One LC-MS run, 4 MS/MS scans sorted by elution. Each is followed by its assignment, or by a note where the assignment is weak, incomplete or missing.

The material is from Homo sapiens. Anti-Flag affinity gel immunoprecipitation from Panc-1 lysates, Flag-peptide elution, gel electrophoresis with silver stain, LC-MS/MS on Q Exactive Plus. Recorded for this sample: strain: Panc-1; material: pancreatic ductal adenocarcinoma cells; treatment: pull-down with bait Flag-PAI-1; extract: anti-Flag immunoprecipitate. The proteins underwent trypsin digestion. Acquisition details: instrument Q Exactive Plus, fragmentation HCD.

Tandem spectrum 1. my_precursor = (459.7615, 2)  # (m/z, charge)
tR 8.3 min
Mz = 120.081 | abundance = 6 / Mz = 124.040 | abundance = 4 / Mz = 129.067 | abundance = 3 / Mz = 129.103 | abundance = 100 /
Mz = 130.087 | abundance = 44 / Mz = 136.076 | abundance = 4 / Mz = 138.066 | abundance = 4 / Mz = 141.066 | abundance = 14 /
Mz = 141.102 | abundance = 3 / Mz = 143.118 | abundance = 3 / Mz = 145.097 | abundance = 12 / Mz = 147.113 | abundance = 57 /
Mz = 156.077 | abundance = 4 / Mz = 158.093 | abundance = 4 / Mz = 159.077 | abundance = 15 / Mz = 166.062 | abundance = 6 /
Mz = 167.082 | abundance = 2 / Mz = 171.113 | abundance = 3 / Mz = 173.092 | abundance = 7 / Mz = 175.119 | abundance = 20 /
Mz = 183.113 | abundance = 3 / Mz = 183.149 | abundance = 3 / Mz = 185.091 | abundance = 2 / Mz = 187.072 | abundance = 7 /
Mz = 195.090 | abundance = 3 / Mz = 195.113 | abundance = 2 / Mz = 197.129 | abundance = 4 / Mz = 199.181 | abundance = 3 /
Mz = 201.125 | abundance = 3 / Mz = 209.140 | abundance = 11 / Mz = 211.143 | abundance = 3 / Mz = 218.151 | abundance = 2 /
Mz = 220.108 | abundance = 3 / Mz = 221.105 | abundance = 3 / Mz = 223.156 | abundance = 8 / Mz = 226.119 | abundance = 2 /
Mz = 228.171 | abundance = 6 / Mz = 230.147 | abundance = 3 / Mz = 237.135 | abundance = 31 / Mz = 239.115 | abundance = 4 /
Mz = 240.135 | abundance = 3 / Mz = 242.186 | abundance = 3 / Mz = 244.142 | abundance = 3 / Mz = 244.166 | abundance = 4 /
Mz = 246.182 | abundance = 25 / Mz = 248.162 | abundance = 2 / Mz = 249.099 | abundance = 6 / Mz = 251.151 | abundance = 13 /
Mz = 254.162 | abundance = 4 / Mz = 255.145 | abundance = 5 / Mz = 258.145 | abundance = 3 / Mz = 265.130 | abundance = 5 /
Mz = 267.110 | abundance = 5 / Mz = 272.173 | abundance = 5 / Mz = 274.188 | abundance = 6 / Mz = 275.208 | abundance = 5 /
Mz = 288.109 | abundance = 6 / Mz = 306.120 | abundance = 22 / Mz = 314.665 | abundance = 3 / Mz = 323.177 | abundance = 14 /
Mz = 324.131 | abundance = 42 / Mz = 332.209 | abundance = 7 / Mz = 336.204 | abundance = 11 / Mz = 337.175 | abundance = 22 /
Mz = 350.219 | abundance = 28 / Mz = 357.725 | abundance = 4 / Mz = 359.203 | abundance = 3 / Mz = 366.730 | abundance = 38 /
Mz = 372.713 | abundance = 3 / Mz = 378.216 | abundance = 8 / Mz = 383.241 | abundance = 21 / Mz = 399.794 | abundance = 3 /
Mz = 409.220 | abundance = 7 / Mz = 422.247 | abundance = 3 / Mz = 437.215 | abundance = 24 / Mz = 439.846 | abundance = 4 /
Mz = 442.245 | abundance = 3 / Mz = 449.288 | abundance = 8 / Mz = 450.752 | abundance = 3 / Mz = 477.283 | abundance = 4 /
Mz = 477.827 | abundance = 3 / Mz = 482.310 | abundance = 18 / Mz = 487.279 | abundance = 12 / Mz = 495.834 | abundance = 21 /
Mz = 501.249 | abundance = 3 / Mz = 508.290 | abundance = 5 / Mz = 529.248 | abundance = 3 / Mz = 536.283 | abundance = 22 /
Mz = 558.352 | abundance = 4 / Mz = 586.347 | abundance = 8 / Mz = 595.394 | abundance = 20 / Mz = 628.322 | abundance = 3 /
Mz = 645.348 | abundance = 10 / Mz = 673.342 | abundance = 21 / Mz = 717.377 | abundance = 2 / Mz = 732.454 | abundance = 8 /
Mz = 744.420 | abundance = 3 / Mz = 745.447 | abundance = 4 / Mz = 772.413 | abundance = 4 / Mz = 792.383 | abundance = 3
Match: GEHLVHVK
Certainty: confident
Modified residues: none
Precursor neutral mass: 917.508 Da
Residues whose order the peaks leave open: G1-E2
Peak assignments: 147.113 y1, 246.182 y2, 383.241 y3, 482.310 y4, 595.394 y5, 732.454 y6, 366.730 y6 2+, 187.072 b2, 324.131 b3, 437.215 b4, 536.283 b5, 673.342 b6, 337.175 b6 2+, 772.413 b7, 129.103 y1-H2O, 130.087 y1-NH3, 228.171 y2-H2O, 422.247 y7-H2O 2+, 306.120 b3-H2O, 159.077 a2, 409.220 a4, 508.290 a5, 645.348 a6, 744.420 a7, 450.752 precursor-H2O 2+, 209.140 internal VH-CO, 223.156 internal HL-CO, 237.135 internal VH, 239.115 internal EH-CO, 249.099 internal EH-H2O, 251.151 internal HL, 267.110 internal EH, 336.204 internal VHV, 350.219 internal HLV, 449.288 internal LVHV, 487.279 internal HLVH

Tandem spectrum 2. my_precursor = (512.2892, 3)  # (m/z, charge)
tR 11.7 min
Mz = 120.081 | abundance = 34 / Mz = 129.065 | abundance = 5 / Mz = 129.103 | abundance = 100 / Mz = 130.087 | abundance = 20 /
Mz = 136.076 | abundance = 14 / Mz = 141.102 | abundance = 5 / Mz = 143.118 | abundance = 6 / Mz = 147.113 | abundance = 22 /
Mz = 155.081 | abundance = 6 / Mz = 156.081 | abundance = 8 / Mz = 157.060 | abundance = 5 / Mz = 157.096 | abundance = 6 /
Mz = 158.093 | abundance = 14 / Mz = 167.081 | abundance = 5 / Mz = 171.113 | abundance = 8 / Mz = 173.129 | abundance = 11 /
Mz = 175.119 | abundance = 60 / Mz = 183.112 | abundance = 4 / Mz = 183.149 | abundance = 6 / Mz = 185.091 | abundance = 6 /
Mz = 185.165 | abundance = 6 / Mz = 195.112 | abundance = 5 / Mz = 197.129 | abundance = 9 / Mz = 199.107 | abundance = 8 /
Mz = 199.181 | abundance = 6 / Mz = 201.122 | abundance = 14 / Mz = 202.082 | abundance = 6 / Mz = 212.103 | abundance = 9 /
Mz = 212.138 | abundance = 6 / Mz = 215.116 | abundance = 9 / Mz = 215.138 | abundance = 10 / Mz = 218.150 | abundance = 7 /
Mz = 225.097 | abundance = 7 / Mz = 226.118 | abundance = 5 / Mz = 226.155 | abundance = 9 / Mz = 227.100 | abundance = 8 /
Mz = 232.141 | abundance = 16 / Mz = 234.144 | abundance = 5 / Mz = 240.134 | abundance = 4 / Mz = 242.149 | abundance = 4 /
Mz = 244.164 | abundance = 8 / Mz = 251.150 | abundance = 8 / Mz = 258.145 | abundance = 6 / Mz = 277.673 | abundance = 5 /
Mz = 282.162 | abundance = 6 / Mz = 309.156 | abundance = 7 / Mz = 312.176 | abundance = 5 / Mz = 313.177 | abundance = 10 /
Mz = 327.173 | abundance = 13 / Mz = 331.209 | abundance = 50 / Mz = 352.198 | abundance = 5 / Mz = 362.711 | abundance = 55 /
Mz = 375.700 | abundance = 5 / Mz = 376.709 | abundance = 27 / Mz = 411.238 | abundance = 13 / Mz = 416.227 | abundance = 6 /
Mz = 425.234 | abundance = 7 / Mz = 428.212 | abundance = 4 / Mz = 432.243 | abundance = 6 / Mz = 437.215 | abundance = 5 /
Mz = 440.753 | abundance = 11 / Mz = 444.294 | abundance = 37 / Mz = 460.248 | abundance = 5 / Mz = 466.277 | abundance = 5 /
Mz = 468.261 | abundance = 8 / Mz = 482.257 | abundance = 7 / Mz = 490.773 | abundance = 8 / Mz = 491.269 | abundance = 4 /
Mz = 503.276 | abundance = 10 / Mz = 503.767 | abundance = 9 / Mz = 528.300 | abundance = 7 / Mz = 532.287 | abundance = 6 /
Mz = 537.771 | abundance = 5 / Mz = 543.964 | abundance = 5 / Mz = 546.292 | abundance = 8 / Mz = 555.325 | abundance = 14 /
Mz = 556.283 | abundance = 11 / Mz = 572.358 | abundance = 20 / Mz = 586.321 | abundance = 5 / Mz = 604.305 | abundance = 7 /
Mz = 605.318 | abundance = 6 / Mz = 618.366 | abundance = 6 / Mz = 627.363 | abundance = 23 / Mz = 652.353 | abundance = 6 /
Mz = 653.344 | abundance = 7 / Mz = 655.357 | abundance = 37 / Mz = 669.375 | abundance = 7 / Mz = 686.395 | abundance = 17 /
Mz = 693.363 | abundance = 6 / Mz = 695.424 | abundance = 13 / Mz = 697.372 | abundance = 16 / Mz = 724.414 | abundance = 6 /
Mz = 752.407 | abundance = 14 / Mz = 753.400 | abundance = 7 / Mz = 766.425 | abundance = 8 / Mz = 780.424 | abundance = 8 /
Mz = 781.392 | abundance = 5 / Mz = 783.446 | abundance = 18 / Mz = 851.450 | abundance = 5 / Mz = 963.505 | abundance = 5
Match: FKHE[Methyl]VPPNQIVGR
Certainty: possible
Also possible: FK[Methyl]HEVPPNQIVGR [unlikely]
The site of the modification is ambiguous.
Precursor neutral mass: 1533.846 Da
Peak assignments for the leading candidate: 175.119 y1, 232.141 y2, 331.209 y3, 444.294 y4, 572.358 y5, 686.395 y6, 783.446 y7, 440.753 y8 2+, 556.283 b4, 655.357 b5, 752.407 b6, 376.709 b6 2+, 425.234 b7 2+, 963.505 b8, 482.257 b8 2+, 546.292 b9 2+, 158.093 y1-NH3, 215.116 y2-NH3, 555.325 y5-NH3, 669.375 y6-NH3, 766.425 y7-NH3, 432.243 y8-NH3 2+, 416.227 b7-H2O 2+, 537.771 b9-NH3 2+, 627.363 a5, 724.414 a6, 309.156 internal PPN, 437.215 internal PPNQ, 120.081 imm F

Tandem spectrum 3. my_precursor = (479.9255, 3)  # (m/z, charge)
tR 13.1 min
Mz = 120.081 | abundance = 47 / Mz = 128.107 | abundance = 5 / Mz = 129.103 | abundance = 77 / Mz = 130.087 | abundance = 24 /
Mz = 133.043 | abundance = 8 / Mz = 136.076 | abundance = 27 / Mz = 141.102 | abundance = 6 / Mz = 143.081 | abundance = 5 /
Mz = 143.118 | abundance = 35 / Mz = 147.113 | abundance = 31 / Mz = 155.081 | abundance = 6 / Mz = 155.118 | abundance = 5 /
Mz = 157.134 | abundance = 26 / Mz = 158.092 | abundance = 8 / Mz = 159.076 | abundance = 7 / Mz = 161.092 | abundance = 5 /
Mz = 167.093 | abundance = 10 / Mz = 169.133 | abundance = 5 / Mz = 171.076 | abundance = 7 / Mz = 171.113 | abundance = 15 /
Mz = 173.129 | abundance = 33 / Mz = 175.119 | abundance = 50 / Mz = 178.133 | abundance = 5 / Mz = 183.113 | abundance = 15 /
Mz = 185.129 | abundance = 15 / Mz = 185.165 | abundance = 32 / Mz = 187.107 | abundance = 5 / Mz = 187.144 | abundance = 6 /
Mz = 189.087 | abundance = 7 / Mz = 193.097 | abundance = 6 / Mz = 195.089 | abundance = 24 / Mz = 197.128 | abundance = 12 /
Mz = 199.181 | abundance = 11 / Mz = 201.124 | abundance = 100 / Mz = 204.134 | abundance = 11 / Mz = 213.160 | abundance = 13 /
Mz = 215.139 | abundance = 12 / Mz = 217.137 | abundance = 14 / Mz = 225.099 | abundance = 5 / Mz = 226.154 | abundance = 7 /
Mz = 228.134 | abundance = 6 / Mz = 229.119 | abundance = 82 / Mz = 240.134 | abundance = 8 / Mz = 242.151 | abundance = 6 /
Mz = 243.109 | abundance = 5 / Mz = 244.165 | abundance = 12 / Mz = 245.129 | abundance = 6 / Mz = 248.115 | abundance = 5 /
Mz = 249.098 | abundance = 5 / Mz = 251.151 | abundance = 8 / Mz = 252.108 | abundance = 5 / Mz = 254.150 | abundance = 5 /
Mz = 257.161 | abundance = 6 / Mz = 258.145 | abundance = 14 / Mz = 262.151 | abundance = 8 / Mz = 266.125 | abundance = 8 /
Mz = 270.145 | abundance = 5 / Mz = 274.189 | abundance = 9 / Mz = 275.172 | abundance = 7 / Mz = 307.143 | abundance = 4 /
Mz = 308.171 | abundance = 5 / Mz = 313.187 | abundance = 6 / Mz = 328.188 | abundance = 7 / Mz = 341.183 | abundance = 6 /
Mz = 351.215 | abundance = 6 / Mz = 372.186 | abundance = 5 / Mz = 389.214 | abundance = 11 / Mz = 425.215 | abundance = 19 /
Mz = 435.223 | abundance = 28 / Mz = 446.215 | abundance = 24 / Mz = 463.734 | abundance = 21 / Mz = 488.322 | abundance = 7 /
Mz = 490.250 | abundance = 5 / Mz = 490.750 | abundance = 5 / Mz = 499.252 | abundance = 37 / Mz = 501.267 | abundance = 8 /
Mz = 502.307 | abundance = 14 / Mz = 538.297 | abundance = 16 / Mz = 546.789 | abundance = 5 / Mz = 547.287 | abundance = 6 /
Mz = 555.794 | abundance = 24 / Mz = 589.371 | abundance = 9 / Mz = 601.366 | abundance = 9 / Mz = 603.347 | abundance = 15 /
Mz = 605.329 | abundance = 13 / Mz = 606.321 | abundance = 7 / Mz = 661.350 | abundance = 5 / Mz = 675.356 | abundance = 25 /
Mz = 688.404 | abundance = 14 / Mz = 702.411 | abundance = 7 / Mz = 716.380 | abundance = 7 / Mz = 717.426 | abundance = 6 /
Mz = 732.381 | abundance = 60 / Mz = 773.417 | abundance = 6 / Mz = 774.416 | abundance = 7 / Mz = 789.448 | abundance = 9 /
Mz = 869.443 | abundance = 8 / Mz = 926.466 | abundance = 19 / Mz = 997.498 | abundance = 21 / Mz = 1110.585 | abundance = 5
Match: VEVLAGHGHLYSR
Certainty: confident
Modified residues: none
Precursor neutral mass: 1436.755 Da
Residues whose order the peaks leave open: V1-E2
Peak assignments: 175.119 y1, 262.151 y2, 425.215 y3, 538.297 y4, 675.356 y5, 732.381 y6, 869.443 y7, 435.223 y7 2+, 926.466 y8, 463.734 y8 2+, 997.498 y9, 499.252 y9 2+, 1110.585 y10, 555.794 y10 2+, 605.329 y11 2+, 229.119 b2, 328.188 b3, 158.092 y1-NH3, 490.250 y9-H2O 2+, 546.789 y10-H2O 2+, 547.287 y10-NH3 2+, 201.124 a2, 157.134 internal LA-CO, 167.093 internal GH-CO, 185.129 internal LA, 185.165 internal VL-CO, 195.089 internal GH, 213.160 internal VL, 242.151 internal LAG, 251.151 internal HL, 252.108 internal GHG, 266.125 internal AGH, 308.171 internal GHL, 136.076 imm Y, 490.750 y9-H2O 2+ 13C

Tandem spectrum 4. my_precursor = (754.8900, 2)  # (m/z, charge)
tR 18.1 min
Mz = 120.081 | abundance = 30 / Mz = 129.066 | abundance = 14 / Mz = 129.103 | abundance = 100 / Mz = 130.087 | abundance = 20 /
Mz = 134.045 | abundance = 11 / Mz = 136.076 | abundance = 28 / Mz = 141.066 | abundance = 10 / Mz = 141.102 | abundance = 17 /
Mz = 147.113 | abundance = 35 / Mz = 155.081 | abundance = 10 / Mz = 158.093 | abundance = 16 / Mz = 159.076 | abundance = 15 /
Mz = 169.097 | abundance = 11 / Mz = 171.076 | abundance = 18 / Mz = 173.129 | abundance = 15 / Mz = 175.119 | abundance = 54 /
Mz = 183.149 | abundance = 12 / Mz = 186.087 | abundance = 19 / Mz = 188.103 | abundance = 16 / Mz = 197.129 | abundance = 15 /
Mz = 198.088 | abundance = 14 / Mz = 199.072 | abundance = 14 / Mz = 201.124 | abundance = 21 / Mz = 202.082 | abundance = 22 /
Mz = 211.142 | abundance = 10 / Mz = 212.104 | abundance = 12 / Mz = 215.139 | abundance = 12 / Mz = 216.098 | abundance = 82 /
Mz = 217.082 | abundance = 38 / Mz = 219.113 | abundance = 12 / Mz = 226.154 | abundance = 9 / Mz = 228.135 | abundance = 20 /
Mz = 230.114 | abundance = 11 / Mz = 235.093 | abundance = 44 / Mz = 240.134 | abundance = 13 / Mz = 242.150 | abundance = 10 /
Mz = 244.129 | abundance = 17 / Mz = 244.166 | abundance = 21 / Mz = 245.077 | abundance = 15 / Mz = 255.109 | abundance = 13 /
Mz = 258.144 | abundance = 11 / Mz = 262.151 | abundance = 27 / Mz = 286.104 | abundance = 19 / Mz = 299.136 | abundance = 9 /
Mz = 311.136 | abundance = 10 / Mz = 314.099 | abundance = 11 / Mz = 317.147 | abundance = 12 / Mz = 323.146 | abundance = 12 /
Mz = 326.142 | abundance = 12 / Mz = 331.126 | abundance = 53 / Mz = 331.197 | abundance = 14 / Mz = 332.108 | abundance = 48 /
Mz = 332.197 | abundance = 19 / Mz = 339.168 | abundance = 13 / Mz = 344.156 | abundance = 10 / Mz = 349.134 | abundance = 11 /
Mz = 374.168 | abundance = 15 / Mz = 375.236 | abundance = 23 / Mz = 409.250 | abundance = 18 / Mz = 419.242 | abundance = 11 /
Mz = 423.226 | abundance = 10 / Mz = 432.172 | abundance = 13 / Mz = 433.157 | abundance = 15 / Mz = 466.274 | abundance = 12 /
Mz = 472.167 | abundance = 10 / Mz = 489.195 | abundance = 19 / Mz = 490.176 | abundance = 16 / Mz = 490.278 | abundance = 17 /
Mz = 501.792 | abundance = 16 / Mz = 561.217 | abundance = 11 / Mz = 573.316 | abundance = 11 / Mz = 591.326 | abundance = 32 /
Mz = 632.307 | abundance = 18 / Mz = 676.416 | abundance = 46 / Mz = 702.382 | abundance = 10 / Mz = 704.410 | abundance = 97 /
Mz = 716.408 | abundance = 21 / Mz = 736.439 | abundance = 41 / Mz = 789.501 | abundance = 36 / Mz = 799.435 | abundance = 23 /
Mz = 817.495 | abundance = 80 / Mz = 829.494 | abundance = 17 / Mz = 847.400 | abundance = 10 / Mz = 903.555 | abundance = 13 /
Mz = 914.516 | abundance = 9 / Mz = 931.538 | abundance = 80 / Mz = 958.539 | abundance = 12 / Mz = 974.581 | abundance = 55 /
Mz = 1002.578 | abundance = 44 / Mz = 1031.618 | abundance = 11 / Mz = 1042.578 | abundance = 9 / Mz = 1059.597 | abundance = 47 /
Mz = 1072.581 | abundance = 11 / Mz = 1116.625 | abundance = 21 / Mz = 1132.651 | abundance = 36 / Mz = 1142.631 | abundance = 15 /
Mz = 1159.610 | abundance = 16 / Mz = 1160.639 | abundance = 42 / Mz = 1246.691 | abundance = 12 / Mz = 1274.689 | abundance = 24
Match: RVYATILNAGTNTD
Certainty: confident
Modified residues: none
Precursor neutral mass: 1507.765 Da
Residues whose order the peaks leave open: R1-Y3
Peak assignments: 134.045 y1, 235.093 y2, 349.134 y3, 419.242 b3, 490.278 b4, 591.326 b5, 704.410 b6, 817.495 b7, 409.250 b7 2+, 931.538 b8, 466.274 b8 2+, 1002.578 b9, 501.792 b9 2+, 1059.597 b10, 1160.639 b11, 1274.689 b12, 217.082 y2-H2O, 331.126 y3-H2O, 332.108 y3-NH3, 432.172 y4-H2O, 433.157 y4-NH3, 489.195 y5-H2O, 490.176 y5-NH3, 561.217 y6-NH3, 573.316 b5-H2O, 914.516 b8-NH3, 1042.578 b10-NH3, 1142.631 b11-H2O, 676.416 a6, 789.501 a7, 974.581 a9, 1132.651 a11, 1246.691 a12, 212.104 internal AGT-H2O, 230.114 internal AGT, 299.136 internal TNT-H2O, 317.147 internal TNT, 344.156 internal NAGT, 374.168 internal GTNT, 136.076 imm Y